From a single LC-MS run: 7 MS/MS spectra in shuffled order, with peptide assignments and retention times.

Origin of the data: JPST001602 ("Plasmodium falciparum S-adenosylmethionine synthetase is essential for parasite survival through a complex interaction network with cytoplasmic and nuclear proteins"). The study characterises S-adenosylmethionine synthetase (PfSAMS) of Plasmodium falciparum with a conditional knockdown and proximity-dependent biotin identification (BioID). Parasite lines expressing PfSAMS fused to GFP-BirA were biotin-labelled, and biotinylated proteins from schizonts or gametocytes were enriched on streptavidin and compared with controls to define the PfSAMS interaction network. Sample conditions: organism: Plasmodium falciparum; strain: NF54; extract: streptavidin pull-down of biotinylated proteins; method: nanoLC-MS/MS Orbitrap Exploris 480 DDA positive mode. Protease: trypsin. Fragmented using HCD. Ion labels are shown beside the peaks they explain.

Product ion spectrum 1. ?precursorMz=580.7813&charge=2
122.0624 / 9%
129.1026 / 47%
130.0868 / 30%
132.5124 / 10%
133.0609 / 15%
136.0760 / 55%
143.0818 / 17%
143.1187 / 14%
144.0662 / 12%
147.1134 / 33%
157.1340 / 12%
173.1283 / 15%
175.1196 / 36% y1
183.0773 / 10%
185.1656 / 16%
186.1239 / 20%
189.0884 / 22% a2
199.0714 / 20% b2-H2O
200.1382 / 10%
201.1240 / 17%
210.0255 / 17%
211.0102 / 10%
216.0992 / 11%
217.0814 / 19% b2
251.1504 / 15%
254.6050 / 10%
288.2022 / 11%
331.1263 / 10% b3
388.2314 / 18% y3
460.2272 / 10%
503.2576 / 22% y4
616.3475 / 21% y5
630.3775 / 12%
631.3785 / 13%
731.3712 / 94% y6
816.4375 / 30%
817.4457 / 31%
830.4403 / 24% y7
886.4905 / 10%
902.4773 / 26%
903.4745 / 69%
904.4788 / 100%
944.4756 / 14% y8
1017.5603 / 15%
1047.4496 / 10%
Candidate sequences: {"DTNVDLN[Deamidated]NVR": "98%"}
Eluted at 21.3 min

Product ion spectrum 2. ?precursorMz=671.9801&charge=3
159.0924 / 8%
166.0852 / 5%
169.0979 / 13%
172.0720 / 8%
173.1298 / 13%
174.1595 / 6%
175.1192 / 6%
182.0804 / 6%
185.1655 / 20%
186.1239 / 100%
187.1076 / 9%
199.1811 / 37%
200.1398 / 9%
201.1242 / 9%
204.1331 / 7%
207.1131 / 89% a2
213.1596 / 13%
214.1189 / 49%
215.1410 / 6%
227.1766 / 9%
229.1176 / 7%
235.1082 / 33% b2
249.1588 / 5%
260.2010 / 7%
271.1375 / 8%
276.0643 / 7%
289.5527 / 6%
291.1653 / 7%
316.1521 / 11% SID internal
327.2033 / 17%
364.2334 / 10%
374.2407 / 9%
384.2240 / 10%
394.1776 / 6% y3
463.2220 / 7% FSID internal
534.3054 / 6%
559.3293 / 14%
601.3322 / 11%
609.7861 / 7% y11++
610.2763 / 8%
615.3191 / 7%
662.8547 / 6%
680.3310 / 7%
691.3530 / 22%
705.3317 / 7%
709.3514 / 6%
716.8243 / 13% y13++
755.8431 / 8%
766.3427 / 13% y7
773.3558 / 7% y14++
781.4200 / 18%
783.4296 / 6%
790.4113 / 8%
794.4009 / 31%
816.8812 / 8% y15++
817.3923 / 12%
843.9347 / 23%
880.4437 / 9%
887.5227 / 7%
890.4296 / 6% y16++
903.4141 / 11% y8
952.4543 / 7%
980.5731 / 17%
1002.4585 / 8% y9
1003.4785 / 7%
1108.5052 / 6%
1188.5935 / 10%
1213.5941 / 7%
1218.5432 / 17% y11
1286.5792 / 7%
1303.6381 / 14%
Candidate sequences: {"SFFSIDVTDVHGDSISC[Carbamidomethyl]K": "99%"}
Eluted at 33.4 min

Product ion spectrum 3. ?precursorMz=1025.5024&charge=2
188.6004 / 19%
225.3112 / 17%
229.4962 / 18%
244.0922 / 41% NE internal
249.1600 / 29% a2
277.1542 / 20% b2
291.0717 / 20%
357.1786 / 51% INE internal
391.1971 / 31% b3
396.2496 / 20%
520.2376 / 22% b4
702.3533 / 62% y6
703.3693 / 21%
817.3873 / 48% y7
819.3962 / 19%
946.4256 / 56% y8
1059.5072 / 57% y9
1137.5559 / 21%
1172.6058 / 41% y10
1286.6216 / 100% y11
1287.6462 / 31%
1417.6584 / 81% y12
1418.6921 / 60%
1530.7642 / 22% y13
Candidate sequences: {"YINELMNLLEN[Deamidated]GLNNER": "98%"}
Eluted at 45.3 min

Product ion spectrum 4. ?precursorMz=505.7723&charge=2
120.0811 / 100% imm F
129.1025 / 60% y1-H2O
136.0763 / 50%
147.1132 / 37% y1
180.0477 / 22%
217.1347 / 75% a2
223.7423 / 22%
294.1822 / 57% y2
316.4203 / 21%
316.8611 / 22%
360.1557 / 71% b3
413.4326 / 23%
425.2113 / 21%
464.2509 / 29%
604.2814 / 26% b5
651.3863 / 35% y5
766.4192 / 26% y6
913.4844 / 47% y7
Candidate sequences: {"PFDFPIFK": "99%"}
Eluted at 39.3 min

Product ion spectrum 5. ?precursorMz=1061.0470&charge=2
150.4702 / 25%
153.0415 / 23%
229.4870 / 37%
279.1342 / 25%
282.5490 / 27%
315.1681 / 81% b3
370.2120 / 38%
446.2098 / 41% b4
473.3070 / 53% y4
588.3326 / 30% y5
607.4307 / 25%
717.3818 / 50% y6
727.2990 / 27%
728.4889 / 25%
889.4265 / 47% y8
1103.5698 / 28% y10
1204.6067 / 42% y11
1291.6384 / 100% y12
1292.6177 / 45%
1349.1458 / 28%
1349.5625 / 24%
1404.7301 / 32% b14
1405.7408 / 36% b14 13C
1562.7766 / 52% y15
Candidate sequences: {"LSNMISALSTTIGDEN[Deamidated]NIVK": "95%"}
Eluted at 38.0 min

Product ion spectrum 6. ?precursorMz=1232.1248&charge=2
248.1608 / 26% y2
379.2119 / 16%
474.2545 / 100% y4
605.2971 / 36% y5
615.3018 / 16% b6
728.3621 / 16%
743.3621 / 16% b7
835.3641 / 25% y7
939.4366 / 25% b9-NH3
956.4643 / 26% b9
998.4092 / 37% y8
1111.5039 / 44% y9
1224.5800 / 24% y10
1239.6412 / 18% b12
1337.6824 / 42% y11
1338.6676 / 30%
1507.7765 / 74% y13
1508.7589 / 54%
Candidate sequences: {"LN[Deamidated]GTLDQNVGILILYDDMPETK": "90%"}
Eluted at 43.2 min

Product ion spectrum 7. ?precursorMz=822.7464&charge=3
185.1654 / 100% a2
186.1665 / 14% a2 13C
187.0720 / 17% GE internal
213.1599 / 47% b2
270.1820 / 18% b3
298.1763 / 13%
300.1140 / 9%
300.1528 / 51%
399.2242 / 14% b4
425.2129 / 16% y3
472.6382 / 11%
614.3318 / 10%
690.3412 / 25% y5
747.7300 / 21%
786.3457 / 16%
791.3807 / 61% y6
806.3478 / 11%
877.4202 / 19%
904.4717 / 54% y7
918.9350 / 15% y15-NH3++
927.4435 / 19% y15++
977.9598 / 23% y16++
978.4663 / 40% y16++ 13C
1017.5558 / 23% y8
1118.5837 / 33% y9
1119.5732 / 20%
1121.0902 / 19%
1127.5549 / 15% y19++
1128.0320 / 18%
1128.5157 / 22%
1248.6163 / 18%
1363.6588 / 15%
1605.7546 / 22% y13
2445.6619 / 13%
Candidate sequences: {"VLGELTTFNEDETIITHQYSR": "99%"}
Eluted at 33.8 min